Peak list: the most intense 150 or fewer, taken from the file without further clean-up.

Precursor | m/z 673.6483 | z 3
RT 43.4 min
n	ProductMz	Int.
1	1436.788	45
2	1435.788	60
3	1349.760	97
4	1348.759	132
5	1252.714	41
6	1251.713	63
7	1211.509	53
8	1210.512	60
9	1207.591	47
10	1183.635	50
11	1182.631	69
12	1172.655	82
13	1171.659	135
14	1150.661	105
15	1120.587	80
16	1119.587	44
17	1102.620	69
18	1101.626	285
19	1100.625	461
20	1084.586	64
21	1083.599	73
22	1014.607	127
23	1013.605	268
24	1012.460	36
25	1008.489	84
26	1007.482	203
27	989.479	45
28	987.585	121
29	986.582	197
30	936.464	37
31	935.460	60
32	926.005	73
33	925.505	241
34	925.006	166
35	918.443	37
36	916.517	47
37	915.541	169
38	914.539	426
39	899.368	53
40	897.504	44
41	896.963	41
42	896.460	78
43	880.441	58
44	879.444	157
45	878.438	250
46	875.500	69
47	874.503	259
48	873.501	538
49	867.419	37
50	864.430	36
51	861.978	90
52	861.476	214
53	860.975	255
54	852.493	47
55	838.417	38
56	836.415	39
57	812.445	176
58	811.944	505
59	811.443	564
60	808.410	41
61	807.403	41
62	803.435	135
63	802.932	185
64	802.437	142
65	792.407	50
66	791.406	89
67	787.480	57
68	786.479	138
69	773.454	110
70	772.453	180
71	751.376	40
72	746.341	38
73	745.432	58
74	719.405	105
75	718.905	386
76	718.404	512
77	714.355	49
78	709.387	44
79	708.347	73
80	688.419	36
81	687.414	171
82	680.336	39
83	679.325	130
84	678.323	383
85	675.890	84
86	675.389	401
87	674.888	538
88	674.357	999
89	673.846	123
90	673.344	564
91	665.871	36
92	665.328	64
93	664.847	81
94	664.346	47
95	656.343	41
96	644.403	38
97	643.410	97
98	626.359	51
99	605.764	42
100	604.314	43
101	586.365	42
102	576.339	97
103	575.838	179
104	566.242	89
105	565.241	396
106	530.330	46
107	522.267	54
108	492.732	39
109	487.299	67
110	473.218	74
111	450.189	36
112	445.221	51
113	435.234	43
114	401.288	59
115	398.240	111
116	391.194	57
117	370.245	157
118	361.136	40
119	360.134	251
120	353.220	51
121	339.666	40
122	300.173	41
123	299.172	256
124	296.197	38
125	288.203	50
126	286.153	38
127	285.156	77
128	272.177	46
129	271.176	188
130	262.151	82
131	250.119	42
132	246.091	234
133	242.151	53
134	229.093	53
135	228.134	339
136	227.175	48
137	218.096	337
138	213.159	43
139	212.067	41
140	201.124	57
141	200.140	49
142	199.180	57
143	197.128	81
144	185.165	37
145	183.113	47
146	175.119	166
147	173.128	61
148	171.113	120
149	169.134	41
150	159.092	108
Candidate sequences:
#1 NNDALHM[Oxidation]SLESLIC[Propionamide]ESR (high)
Modifications: oxidation on M7 and propionamide on C14
Calculated monoisotopic mass: 2017.9197 Da
Precursor mass error: +1.7 ppm
Share of listed intensity explained: 15%
Cleavages seen: 13 of 16
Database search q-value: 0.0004
Protein match: Unconventional myosin-VI (MYO6, Q9UM54)
Protein's organism: Homo sapiens
Neutral mass: 2017.923 Da
Residues the ladder does not order: A4-L5, H6-M7
Annotated peaks: 565.241 [y4], 678.323 [y5], 878.438 [y7], 1007.482 [y8], 175.119 [y1], 879.444 [y7 isotope], 679.325 [y5 isotope], 566.242 [y4 isotope], 791.406 [y6], 1008.489 [y8 isotope], 262.151 [y2], 1210.512 [b11-H2O], 880.441 [y7 2nd isotope], 391.194 [y3], 899.368 [b8], 229.093 [b2], 1211.509 [b11-H2O isotope], 792.407 [y6 isotope], 714.355 [y12-CH4SO++], 1207.591 [y10], 989.479 [y8-H2O], 605.764 [b11-H2O++], 212.067 [b2-NH3], 339.666 [y5++], 746.341 [y12++], 838.417 [y14++], 450.189 [b8++], 1012.460 [b9]

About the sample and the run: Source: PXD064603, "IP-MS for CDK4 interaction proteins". Taxonomy: Homo sapiens. Recorded for this sample: strain: HEK-293T; material: cells; genotype: Flag empty vector; treatment: anti-Flag immunoprecipitation; time: 48 h after transfection; extract: Flag M2-agarose pull-down, SDS-PAGE. Protease used: trypsin. The fragmentation method was HCD, and the measurements were made on Orbitrap Fusion Lumos.